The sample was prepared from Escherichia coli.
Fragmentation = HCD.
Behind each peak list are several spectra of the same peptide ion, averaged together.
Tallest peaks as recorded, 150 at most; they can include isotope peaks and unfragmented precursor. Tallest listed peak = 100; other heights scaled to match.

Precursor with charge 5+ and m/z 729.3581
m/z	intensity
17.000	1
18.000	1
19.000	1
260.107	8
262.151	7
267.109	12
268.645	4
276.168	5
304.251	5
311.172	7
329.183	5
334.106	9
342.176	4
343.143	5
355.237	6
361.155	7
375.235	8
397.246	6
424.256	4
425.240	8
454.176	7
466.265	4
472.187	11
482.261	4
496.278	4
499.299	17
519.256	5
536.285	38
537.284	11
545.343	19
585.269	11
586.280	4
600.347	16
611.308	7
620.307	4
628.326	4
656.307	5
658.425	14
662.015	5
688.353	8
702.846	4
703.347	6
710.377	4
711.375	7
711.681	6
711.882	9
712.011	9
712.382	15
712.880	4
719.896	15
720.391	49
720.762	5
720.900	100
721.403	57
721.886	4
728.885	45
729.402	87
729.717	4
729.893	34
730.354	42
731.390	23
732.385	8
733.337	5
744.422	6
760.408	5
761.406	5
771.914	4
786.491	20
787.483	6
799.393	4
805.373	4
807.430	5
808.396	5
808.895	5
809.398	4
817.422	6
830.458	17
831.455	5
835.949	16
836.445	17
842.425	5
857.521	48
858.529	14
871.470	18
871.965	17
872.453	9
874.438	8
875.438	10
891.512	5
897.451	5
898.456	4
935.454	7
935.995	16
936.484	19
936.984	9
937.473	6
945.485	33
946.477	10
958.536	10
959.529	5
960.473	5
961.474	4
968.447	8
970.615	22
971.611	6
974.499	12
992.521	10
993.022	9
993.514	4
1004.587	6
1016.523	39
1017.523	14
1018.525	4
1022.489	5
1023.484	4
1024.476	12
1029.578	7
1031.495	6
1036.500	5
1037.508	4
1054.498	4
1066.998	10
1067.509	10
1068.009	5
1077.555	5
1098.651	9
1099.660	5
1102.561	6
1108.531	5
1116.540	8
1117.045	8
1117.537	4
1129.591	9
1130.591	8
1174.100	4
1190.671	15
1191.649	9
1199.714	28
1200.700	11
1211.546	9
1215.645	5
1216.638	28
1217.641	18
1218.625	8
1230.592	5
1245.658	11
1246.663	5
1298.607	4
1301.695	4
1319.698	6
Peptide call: SLKFETERHEFPNFQGNAVIN(deam)FTDANVPYTR
Conf.: good, 90%
Chemical formula: C164H240N44O51; Theoretical neutral mass: 3641.7539 Da; Cleavages seen: 13 of 30; From protein: UDP-galactopyranose mutase (glf, P37747); Organism: Escherichia coli
Identified fragments:
276.168 → y2
536.285 → y4
268.645 → y4²⁺
935.454 → y8
1036.500 → y9
1298.607 → y11
496.278 → b8²⁺
702.846 → b11²⁺
808.396 → b13²⁺
974.499 → b16²⁺
1031.495 → b17²⁺
1066.998 → b18²⁺
711.681 → b18³⁺
1116.540 → b19²⁺
1230.592 → b21²⁺
519.256 → y4-NH3
731.390 → y6-H2O
688.353 → b6-H2O
817.422 → b7-H2O
620.307 → b10-H2O²⁺
799.393 → b13-H2O²⁺
937.473 → b15-NH3²⁺
1022.489 → b17-H2O²⁺
537.284 → y4 13C
703.347 → b11²⁺ 13C
712.011 → b18³⁺ 13C
732.385 → y6-H2O 13C
808.895 → b13²⁺ 13C
809.398 → b13²⁺ 13C2
1037.508 → y9 13C
1067.509 → b18²⁺ 13C
1068.009 → b18²⁺ 13C2
1117.045 → b19²⁺ 13C
1117.537 → b19²⁺ 13C2